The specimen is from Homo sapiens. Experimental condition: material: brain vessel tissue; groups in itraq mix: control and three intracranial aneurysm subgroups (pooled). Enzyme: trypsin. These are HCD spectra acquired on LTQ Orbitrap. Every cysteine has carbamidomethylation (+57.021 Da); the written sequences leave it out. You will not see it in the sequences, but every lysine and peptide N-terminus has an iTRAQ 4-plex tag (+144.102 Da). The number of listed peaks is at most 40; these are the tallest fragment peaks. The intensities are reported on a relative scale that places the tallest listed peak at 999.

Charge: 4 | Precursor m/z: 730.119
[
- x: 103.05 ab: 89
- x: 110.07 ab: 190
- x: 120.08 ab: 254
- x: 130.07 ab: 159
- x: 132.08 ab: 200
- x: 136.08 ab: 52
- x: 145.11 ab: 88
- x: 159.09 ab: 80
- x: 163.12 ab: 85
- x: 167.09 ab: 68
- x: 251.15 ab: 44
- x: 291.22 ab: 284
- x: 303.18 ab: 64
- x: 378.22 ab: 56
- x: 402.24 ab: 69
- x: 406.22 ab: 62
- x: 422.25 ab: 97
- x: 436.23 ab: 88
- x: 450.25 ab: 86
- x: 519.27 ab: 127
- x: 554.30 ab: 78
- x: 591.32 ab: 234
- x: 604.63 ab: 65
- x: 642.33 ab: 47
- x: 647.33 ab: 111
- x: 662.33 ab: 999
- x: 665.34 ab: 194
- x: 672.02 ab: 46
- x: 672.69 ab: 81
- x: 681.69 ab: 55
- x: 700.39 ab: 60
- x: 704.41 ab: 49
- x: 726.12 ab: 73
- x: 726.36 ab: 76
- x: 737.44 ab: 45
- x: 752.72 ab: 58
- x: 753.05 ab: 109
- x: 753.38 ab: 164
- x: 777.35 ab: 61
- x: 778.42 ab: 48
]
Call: GTFSQLSELHCDKLHVDPENFR
Estimated probability: 90%
Next best: none close
Modified residues: only the fixed ones; Theoretical neutral mass: 2916.4432 Da; Share of listed intensity explained: 57%; Bond coverage: 7 of 21; Neutral mass: 2916.447 Da; Stretches of unproven order: G1-T2, S4-Q5, S7-V16, P18-E19, N20-R22
Peak identities: 110.07 [imm. H]; 120.08 [imm. F]; 145.11 [intact tag]; 251.15 [int(LH)]; 303.18 [b2+]; 422.25 [a3+]; 436.23 [y3+]; 450.25 [b3+]; 519.27 [b4-H2O+]; 647.33 [b5-H2O+]; 662.33 [y5+]; 665.34 [b5+]; 752.72 [b17+++]; 753.05 [b17+++ isotope]; 753.38 [b17+++ 2nd isotope]; 777.35 [y6+]; 778.42 [b6+]